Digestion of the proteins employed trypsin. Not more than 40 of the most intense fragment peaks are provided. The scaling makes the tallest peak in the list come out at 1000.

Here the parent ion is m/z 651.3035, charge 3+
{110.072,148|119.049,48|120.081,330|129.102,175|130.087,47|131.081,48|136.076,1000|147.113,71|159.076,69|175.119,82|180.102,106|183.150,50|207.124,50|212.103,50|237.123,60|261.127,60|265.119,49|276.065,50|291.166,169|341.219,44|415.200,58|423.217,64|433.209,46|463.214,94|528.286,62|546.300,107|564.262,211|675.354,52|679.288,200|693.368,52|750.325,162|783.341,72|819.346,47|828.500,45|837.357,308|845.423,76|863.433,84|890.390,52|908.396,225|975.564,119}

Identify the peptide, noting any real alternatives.
1. LM(+15.99)ATLFSTYASADTGDSGK	high

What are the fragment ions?
136.076: immonium Y
120.081: immonium F
837.357: y9
908.396: y10
564.262: y6
679.288: y7
129.102: y1-H2O
291.166: y3
750.325: y8
546.300: b5
463.214: y5
863.433: b8-H2O
147.113: y1
159.076: int AS
528.286: b5-H2O
261.127: b2
237.123: int TY-CO
415.200: b4-H2O
693.368: b6
890.390: y10-H2O
675.354: b6-H2O
265.119: int TY
131.081: int AS-CO
130.087: y1-NH3
819.346: y9-H2O
433.209: b4

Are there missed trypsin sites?
Missed cleavages: none.

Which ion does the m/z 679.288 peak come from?
m/z 679.288 is y7: the last 7 residues (DTGDSGK), charge 1+.

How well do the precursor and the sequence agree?
By calculation the m/z is 651.3033, which means an error of +0.3 ppm.